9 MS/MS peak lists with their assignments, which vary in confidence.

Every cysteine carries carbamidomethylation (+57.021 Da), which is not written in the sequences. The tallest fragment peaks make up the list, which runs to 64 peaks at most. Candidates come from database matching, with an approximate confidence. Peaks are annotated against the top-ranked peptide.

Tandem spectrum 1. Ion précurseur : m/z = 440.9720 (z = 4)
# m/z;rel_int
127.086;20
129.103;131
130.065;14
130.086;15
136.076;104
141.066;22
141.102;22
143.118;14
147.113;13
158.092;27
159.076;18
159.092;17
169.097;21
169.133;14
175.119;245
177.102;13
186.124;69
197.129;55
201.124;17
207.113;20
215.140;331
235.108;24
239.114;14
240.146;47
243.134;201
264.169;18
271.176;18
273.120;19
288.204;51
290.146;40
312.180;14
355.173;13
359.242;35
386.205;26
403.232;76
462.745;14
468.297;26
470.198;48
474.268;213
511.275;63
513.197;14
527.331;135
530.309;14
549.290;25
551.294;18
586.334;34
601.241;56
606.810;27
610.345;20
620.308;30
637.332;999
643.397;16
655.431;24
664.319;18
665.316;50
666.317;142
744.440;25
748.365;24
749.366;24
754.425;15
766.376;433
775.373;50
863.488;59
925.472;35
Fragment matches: none made
Candidate peptides: no peptide assigned
Precursor neutral mass: 1759.859 Da

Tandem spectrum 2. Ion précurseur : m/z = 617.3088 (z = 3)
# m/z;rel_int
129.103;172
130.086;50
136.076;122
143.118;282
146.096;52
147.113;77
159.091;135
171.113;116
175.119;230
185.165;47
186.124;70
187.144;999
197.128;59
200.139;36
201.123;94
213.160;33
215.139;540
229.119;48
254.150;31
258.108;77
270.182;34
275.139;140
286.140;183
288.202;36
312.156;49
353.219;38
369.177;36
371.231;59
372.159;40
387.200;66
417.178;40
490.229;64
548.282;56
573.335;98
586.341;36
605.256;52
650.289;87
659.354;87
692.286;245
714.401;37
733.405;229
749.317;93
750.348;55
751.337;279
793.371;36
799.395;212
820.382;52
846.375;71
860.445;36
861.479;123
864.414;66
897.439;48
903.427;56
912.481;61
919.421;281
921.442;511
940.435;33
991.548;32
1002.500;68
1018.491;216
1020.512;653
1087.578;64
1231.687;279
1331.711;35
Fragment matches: none made
Candidate peptides: none found
Precursor neutral mass: 1848.905 Da

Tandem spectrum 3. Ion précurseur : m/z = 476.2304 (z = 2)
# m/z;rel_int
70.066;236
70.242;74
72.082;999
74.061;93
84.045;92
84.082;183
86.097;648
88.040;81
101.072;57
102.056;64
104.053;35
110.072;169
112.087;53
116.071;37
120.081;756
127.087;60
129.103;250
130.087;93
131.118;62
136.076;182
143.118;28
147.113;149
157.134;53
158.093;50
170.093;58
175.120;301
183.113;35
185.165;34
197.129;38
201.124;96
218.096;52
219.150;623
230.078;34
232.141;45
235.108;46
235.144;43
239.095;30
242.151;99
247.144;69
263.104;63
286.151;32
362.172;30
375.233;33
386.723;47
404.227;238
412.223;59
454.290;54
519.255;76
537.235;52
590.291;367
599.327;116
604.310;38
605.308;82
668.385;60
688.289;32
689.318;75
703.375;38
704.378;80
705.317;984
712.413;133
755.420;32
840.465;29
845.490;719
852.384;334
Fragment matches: 175.120 y1 +R, 404.227 y3 +TQ, 519.255 y4 +D, 590.291 y5 +A, 705.317 y6 +D, 852.384 y7 +F, 247.144 b2 +VF, 362.172 b3 +D, 158.093 y1-NH3, 286.151 y2-NH3, 688.289 y6-NH3, 219.150 a2, 235.108 int FD-CO, 263.104 int FD, 72.082 imm(V), 74.061 imm(T), 84.045 imm(Q-NH3), 88.040 imm(D), 101.072 imm(Q), 112.087 imm(R-NH3), 120.081 imm(F)
Candidate peptides:
1. VFDADTQR 95%
Backbone bonds with an ion: 6 of 7
Precursor neutral mass: 950.446 Da
Order not shown by the fragments: T6-Q7

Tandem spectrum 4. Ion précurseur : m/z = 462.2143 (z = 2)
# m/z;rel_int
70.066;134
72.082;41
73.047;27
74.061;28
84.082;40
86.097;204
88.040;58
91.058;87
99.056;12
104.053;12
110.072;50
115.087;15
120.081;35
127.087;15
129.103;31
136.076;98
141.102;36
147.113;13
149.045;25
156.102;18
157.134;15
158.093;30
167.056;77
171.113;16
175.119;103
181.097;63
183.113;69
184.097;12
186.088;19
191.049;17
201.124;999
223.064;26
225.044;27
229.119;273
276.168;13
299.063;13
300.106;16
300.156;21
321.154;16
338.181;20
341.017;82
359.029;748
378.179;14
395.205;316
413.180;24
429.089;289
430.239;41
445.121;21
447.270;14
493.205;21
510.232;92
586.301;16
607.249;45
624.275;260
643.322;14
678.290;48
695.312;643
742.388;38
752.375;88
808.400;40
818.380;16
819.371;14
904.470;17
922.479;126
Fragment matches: 175.119 y1 +R, 338.181 y2 +Y, 395.205 y3 +G, 510.232 y4 +D, 624.275 y5 +N, 695.312 y6 +A, 808.400 y7 +L, 229.119 b2 +DL, 300.156 b3 +A, 158.093 y1-NH3, 321.154 y2-NH3, 378.179 y3-NH3, 493.205 y4-NH3, 607.249 y5-NH3, 678.290 y6-NH3, 88.040 a1, 201.124 a2, 186.088 int AN, 86.097 imm(L/I), 136.076 imm(Y)
Candidate peptides:
1. DLANDGYR 99%
Backbone bonds with an ion: 7 of 7
Source protein: Large ribosomal subunit protein uL3 (rplC, A0A144UPU7)
Species: Enterobacter cloacae
Precursor neutral mass: 922.414 Da
Order not shown by the fragments: none

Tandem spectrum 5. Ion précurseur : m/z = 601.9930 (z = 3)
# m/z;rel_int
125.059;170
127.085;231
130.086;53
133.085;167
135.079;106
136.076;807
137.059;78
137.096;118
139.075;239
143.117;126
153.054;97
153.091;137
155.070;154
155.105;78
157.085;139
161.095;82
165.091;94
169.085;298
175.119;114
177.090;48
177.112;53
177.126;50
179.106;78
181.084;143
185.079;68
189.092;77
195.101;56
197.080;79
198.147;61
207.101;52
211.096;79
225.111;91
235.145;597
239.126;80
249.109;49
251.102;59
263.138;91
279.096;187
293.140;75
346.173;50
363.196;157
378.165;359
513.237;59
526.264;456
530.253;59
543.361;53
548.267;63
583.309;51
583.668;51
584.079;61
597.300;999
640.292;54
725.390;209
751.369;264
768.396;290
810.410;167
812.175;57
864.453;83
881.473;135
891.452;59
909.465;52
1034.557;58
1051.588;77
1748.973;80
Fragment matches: none made
Candidate peptides: no reliable match
Precursor neutral mass: 1802.957 Da

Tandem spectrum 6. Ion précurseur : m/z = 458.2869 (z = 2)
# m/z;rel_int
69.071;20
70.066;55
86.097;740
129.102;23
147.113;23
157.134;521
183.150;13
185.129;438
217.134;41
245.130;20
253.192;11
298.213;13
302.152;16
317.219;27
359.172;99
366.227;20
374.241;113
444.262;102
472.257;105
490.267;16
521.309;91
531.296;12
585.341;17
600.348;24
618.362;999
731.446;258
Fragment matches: 147.113 y1 +K, 317.219 y3 +GI, 374.241 y4 +G, 521.309 y5 +F, 618.362 y6 +P, 731.446 y7 +I, 366.227 y7^2+, 185.129 b2 +AI, 298.213 b3 +I, 129.102 y1-H2O, 157.134 a2, 217.134 int PF-CO, 245.130 int PF, 302.152 int PFG, 359.172 int PFGG, 472.257 int PFGGI, 70.066 imm(P), 86.097 imm(L/I)
Candidate peptides:
1. AIIPFGGIK 95%
Backbone bonds with an ion: 6 of 8
Precursor neutral mass: 914.559 Da
Order not shown by the fragments: A1-I2, G7-I8

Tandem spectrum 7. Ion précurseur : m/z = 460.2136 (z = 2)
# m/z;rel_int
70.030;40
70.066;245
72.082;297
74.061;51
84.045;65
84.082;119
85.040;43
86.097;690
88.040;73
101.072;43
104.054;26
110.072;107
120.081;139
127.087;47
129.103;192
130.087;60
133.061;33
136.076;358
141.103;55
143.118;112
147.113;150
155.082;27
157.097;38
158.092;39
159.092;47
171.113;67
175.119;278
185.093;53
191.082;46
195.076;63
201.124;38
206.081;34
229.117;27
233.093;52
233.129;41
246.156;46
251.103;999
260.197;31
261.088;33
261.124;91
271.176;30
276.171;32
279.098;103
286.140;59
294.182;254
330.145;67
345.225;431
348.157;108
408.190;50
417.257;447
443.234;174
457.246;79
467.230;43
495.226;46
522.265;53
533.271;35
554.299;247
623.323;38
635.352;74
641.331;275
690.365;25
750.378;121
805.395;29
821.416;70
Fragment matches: 147.113 y1 +K, 294.182 y2 +F, 457.246 y3 +Y, 554.299 y4 +P, 641.331 y5 +S, 279.098 b2 +DY, 129.103 y1-H2O, 130.087 y1-NH3, 276.171 y2-H2O, 623.323 y5-H2O, 261.088 b2-H2O, 88.040 a1, 251.103 a2, 330.145 int YSP-H2O, 348.157 int YSP, 408.190 int PYF, 495.226 int SPYF, 70.066 imm(P), 84.082 imm(K-NH3), 120.081 imm(F), 136.076 imm(Y)
Candidate peptides:
1. DYSPYFK 95%
Backbone bonds with an ion: 5 of 6
Precursor neutral mass: 918.413 Da
Order not shown by the fragments: D1-Y2

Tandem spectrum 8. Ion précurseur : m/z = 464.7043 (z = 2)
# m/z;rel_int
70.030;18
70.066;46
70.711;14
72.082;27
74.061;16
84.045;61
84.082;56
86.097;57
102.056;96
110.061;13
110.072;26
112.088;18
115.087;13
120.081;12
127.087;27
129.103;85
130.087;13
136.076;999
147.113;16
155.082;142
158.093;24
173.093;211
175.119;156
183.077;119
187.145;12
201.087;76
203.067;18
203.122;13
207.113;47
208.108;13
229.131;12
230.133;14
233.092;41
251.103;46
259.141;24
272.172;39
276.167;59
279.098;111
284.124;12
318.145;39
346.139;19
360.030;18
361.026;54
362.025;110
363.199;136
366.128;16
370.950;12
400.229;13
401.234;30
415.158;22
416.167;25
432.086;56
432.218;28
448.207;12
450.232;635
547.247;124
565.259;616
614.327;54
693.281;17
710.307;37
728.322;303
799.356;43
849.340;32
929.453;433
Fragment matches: 175.119 y1 +R, 276.167 y2 +T, 363.199 y3 +S, 450.232 y4 +S, 565.259 y5 +D, 728.322 y6 +Y, 799.356 y7 +A, 201.087 b2 +EA, 158.093 y1-NH3, 259.141 y2-NH3, 432.218 y4-H2O, 547.247 y5-H2O, 710.307 y6-H2O, 183.077 b2-H2O, 346.139 b3-H2O, 102.056 a1, 173.093 a2, 203.067 int DS, 251.103 int YD-CO, 279.098 int YD, 366.128 int YDS, 74.061 imm(T), 84.045 imm(E-H2O), 112.088 imm(R-NH3), 136.076 imm(Y)
Candidate peptides:
1. EAYDSSTR 99%
Backbone bonds with an ion: 7 of 7
Precursor neutral mass: 927.394 Da
Order not shown by the fragments: none

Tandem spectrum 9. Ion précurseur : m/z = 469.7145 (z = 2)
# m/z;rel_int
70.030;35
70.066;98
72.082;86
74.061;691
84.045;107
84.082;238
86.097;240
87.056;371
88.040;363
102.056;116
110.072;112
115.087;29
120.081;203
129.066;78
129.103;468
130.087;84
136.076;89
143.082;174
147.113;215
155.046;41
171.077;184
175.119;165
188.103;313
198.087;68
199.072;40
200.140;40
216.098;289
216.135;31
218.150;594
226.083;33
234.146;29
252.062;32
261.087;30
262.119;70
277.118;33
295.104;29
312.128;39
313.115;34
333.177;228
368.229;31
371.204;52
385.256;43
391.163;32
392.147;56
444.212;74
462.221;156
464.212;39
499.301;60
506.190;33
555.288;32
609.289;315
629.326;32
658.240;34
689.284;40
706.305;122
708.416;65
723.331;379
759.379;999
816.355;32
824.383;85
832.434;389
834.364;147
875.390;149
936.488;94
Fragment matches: 147.113 y1 +K, 218.150 y2 +A, 333.177 y3 +D, 462.221 y4 +E, 609.289 y5 +F, 723.331 y6 +N, 824.383 y7 +T, 216.098 b2 +NT, 129.103 y1-H2O, 130.087 y1-NH3, 200.140 y2-H2O, 444.212 y4-H2O, 706.305 y6-NH3, 198.087 b2-H2O, 199.072 b2-NH3, 312.128 b3-H2O, 313.115 b3-NH3, 87.056 a1, 188.103 a2, 391.163 int NFE, 392.147 int FED, 506.190 int NFED, 74.061 imm(T), 84.045 imm(E-H2O), 84.082 imm(K-NH3), 88.040 imm(D), 102.056 imm(E), 120.081 imm(F)
Candidate peptides:
1. NTNFEDAK 99%
Backbone bonds with an ion: 7 of 7
Precursor neutral mass: 937.414 Da
Order not shown by the fragments: none

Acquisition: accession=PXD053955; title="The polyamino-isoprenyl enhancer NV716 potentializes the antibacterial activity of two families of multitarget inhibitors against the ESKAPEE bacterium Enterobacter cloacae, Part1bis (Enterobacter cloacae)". The sample material stems from Enterobacter cloacae. The proteins were cleaved with trypsin. The mass spectrometer was Q Exactive Plus. Charge deconvolution was applied to those fragments whose charge was readable.